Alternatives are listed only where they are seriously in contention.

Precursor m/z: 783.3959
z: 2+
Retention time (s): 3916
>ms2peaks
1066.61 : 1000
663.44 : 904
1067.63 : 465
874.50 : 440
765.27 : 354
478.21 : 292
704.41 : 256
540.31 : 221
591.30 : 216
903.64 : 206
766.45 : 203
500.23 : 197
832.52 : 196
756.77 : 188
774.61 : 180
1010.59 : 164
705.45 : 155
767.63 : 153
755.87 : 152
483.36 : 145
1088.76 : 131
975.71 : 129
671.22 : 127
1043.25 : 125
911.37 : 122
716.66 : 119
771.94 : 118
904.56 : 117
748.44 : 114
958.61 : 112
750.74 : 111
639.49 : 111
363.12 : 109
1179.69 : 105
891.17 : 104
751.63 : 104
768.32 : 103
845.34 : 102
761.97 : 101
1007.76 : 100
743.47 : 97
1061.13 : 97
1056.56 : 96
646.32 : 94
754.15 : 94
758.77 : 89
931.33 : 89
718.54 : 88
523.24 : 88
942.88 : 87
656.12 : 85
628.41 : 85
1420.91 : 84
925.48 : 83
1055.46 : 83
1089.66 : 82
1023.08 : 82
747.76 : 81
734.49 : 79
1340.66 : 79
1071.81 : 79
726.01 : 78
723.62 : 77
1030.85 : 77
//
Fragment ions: 363.12 (y3), 478.21 (y4), 483.36 (b5-NH3), 500.23 (b5), 591.30 (y5), 646.32 (b6-NH3), 663.44 (b6), 704.41 (y6), 734.49 (b7), 774.61 (parent-H2O^2+), 832.52 (y7), 903.64 (y8), 904.56 (y8 iso1), 958.61 (b9-NH3), 975.71 (b9), 1066.61 (y9), 1067.63 (y9 iso1), 1071.81 (b10-NH3), 1088.76 (b10), 1089.66 (b10 iso1), 1179.69 (y10)
Interpretation: SANNIYAQIIDDTK
P(correct): 99%
Precursor error: +2.5 ppm | Source protein: Large ribosomal subunit protein uL18 (rplR, Q18CH4) | Location: 36-49 | Precursor neutral mass: 1564.777 Da

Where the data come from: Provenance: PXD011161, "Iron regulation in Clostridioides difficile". The sample originates from Clostridioides difficile 050-P50-2011. Sample conditions: material: cells (cytoplasmic proteome); genotype: wild type; treatment: high iron; dose: 15 µM iron; time: exponential growth phase; medium: Clostridium difficile minimal medium (CDMM). The sample was digested using trypsin. The measurements used LTQ Orbitrap Elite as the mass spectrometer and CID for fragmentation. Low-resolution MS/MS; allow 0.5 m/z on fragment masses.